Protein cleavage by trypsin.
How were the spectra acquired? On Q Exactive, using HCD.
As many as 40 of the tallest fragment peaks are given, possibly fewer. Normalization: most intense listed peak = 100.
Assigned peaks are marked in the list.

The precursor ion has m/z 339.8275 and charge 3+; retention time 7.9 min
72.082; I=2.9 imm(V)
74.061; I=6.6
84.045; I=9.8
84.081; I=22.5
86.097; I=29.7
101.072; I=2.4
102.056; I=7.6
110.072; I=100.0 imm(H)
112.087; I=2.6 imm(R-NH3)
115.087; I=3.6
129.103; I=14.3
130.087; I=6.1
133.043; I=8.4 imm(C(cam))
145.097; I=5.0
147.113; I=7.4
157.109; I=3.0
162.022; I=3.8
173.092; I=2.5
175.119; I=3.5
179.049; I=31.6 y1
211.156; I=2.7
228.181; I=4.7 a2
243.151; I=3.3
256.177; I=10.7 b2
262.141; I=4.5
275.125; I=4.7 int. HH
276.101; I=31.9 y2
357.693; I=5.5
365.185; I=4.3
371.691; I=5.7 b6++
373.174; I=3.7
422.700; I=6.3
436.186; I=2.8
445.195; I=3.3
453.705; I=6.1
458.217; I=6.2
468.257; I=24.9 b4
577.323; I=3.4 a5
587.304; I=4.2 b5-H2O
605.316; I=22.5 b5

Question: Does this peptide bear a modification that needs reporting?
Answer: Yes, this peptide carries carbamidomethylation on C8.

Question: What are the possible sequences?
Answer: RVPDHHPC[Carbamidomethyl]
Probability correct: 99%
Other possibilities: none in contention

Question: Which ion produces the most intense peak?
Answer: The m/z 110.072 peak is imm(H), meaning the immonium ion of histidine.

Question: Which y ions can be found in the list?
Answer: y1 and y2.

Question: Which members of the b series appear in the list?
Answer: b2, b4, b5 and b6.

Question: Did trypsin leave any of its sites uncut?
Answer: The missed-cleavage count is 1, with no cut after R1.